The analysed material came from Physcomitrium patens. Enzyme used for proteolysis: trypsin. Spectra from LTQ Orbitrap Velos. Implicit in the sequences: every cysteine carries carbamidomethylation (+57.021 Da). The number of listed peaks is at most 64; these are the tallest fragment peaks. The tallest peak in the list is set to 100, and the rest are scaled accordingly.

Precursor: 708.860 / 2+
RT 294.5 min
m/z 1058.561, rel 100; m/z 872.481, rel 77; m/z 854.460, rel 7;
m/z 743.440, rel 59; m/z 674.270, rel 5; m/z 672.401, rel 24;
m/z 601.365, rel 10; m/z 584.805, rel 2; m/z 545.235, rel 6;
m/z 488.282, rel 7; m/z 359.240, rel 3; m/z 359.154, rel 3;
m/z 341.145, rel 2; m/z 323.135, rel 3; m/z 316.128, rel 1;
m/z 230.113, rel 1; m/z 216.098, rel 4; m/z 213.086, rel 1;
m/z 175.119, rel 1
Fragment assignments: 175.12 is y1; 359.24 is y3; 488.28 is y4; 601.37 is y5; 672.40 is y6; 743.44 is y7; 872.48 is y8; 1058.56 is y9; 359.15 is b3; 545.24 is b4; 674.27 is b5; 584.81 is y10-H2O++; 213.09 is b2-H2O; 341.15 is b3-H2O; 216.10 is int(SQ); 316.13 is int(WE)
Possible peptides: {"[Acetyl]-TSQWEAALEALR": 0.99}
Chemical formula: C62H97N17O21
Theoretical neutral mass: 1415.7045 Da
Intensity explained: 97%
Bonds covered: 8 of 11
Source protein: 3,4-dihydroxy-2-butanone-4-phosphate synthase (LOC112282095, A9SK36)
Location: 2-13
Organism: Physcomitrium patens
Measured neutral mass: 1415.705 Da